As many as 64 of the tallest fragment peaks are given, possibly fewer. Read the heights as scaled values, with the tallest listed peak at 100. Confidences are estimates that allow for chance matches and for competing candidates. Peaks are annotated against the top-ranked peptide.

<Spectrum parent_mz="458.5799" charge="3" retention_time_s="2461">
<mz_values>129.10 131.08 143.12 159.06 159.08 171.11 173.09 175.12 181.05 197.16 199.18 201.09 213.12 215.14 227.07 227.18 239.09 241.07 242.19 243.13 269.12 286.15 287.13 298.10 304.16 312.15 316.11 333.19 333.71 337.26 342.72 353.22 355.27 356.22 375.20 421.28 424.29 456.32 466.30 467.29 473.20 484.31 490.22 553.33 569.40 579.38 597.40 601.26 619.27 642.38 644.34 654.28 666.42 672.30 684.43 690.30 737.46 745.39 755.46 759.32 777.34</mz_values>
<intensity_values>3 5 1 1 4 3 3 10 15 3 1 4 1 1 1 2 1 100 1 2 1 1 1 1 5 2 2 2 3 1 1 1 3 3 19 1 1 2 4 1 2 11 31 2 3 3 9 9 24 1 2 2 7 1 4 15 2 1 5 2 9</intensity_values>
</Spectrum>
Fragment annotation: 175.12 -> y1 +R; 304.16 -> y2 +E; 375.20 -> y3 +A; 490.22 -> y4 +D; 619.27 -> y5 +E; 690.30 -> y6 +A; 777.34 -> y7 +S; 242.19 -> b2 +KL; 355.27 -> b3 +L; 484.31 -> b4 +E; 597.40 -> b5 +I; 684.43 -> b6 +S; 342.72 -> b6++; 755.46 -> b7 +A; 286.15 -> y2-H2O; 287.13 -> y2-NH3; 473.20 -> y4-NH3; 601.26 -> y5-H2O; 672.30 -> y6-H2O; 759.32 -> y7-H2O; 337.26 -> b3-H2O; 466.30 -> b4-H2O; 579.38 -> b5-H2O; 666.42 -> b6-H2O; 333.71 -> b6-H2O++; 737.46 -> b7-H2O; 456.32 -> a4; 569.40 -> a5; 131.08 -> internal-SA-CO; 159.08 -> internal-SA; 173.09 -> internal-AE-CO; 199.18 -> internal-LL-CO; 201.09 -> internal-AE; 215.14 -> internal-LE-CO; 227.18 -> internal-LL; 243.13 -> internal-LE; 298.10 -> internal-AED-H2O; 316.11 -> internal-AED; 356.22 -> internal-LLE
Candidate peptides:
  KLLEISAEDAER (high)
Modifications: none
Theoretical neutral mass: 1372.7198 Da
Mass error: -1.4 ppm
Matched intensity: 59%
Backbone bonds with an ion: 10 of 11
Precursor neutral mass: 1372.718 Da

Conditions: Organism(s): Homo sapiens. The fragmentation method was HCD.